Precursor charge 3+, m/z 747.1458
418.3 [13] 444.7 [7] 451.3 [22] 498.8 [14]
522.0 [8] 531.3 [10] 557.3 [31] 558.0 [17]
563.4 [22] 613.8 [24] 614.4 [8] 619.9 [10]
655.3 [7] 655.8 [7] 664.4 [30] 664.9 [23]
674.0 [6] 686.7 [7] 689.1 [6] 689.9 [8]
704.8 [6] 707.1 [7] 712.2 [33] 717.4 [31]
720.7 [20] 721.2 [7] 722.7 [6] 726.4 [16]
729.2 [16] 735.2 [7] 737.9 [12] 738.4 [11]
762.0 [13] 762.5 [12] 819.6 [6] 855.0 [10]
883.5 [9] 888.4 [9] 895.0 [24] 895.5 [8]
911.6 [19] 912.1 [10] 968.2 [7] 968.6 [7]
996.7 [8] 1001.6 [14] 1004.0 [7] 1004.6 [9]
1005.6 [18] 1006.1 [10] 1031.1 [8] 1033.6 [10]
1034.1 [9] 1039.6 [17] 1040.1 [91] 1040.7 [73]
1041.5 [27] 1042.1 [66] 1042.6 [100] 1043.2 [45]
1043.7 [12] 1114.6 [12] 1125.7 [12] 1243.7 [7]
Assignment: [TMTpro]-LLADNGLIELK[TMTpro]K[TMTpro] 99%
PTMs: a TMTpro tag on the N-terminus, a TMTpro tag on K11 and a TMTpro tag on K12; Elemental formula: C84[13C]21H182N18[15N]6O27; Theoretical neutral mass: 2238.4133 Da; Mass error: +1.0 ppm; From protein: Lipoprotein (KY5_1344c, A0A291Q426); Residues: 155-166
Fragment assignments:
418.3 [13] [b1] 444.7 [7] [b6^2] 451.3 [22] [y1] 498.8 [14] [n/a]
522.0 [8] [n/a] 531.3 [10] [b2] 557.3 [31] [n/a] 558.0 [17] [b8^2]
563.4 [22] [y4^2] 613.8 [24] [n/a] 614.4 [8] [n/a] 619.9 [10] [y5^2]
655.3 [7] [n/a] 655.8 [7] [n/a] 664.4 [30] [n/a] 664.9 [23] [n/a]
674.0 [6] [n/a] 686.7 [7] [n/a] 689.1 [6] [n/a] 689.9 [8] [n/a]
704.8 [6] [n/a] 707.1 [7] [n/a] 712.2 [33] [n/a] 717.4 [31] [b4]
720.7 [20] [n/a] 721.2 [7] [n/a] 722.7 [6] [n/a] 726.4 [16] [n/a]
729.2 [16] [n/a] 735.2 [7] [n/a] 737.9 [12] [n/a] 738.4 [11] [n/a]
762.0 [13] [y8^2] 762.5 [12] [n/a] 819.6 [6] [y9^2] 855.0 [10] [y10^2]
883.5 [9] [y2] 888.4 [9] [b6] 895.0 [24] [b11^2] 895.5 [8] [n/a]
911.6 [19] [y11^2] 912.1 [10] [n/a] 968.2 [7] [n/a] 968.6 [7] [n/a]
996.7 [8] [y3] 1001.6 [14] [b7] 1004.0 [7] [n/a] 1004.6 [9] [n/a]
1005.6 [18] [n/a] 1006.1 [10] [n/a] 1031.1 [8] [n/a] 1033.6 [10] [n/a]
1034.1 [9] [n/a] 1039.6 [17] [n/a] 1040.1 [91] [n/a] 1040.7 [73] [n/a]
1041.5 [27] [n/a] 1042.1 [66] [n/a] 1042.6 [100] [n/a] 1043.2 [45] [n/a]
1043.7 [12] [n/a] 1114.6 [12] [b8] 1125.7 [12] [y4] 1243.7 [7] [b9]

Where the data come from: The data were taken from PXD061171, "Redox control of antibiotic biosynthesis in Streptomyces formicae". In terms of species, the sample is from Streptomyces formicae. Experimental condition: material: whole-cell biomass; medium: SFM agar; time: 5 days growth. Digested with trypsin. These are CID spectra acquired on Orbitrap Eclipse. Fragments were measured at unit resolution, so match them within 0.5 m/z.